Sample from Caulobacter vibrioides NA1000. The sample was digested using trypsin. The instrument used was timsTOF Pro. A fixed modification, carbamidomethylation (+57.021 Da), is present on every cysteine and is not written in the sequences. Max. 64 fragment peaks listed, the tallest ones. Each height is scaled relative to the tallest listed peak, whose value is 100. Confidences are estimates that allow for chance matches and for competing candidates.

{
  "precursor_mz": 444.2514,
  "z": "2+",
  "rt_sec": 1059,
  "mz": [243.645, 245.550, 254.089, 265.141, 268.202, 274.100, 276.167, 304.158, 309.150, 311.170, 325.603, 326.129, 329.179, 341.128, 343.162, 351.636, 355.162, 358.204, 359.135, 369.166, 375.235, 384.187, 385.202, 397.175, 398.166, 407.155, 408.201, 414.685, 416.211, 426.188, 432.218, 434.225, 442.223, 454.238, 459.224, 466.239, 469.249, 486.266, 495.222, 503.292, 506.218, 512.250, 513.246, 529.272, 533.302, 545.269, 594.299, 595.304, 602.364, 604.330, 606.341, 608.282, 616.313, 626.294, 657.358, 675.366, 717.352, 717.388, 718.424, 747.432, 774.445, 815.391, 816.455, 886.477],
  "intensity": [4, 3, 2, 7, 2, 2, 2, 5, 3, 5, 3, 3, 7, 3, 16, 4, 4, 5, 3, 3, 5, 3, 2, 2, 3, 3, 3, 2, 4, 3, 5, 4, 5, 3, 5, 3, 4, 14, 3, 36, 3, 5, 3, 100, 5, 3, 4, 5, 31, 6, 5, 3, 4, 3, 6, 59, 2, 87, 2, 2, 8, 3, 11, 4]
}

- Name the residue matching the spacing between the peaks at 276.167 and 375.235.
  Observed difference: 99.068. Matching residue: valine (V). Residue mass: 99.068.

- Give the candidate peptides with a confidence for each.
  1) AVDVQVTR | 0.99

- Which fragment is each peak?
  y6	717.388
y4	503.292
y5	602.364
int DVQ	343.162
y4-NH3	486.266
y7	816.455
int QVT	329.179
y3-NH3	358.204
b6-NH3	595.304
int QVT-H2O	311.170
y3	375.235
y2	276.167
b4	385.202

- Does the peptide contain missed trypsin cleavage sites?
  Zero missed sites.

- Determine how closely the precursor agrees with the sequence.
  Theory gives m/z 444.2509; the error is then +1.1 ppm.